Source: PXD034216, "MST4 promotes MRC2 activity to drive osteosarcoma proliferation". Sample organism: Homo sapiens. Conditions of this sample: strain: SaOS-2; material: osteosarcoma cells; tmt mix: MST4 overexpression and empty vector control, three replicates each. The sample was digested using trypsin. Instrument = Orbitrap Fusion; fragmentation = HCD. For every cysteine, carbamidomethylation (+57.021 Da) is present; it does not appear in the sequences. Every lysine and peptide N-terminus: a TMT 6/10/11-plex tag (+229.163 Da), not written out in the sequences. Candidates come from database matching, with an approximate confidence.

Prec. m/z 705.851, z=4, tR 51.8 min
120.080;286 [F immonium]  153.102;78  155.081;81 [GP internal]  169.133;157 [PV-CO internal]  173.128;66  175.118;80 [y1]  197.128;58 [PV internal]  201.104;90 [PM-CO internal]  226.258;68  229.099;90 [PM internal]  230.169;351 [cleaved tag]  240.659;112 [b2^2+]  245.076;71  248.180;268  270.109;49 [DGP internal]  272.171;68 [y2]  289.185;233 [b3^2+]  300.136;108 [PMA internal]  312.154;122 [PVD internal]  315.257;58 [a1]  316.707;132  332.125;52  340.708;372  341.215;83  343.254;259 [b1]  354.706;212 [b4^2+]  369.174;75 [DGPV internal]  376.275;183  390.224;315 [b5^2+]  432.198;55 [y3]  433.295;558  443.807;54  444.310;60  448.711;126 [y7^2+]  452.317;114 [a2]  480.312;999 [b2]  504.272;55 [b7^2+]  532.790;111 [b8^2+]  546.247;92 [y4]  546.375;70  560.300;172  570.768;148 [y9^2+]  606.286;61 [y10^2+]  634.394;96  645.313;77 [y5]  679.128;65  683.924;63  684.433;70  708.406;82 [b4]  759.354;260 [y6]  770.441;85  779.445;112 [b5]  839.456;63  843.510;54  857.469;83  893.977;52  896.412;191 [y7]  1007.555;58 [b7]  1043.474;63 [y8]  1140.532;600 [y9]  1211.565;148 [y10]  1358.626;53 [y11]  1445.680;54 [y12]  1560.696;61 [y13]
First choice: LHPMAIDGPVDSFAPFHNVNCPR, 99%
PTMs: only the fixed ones; Molecular formula: C123[13C]4H191N34[15N]O34S2; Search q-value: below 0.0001; Source protein: Cleavage and polyadenylation specificity factor subunit 1 (CPSF1, Q10570); Position in protein: 963-985; Observed mass: 2819.375 Da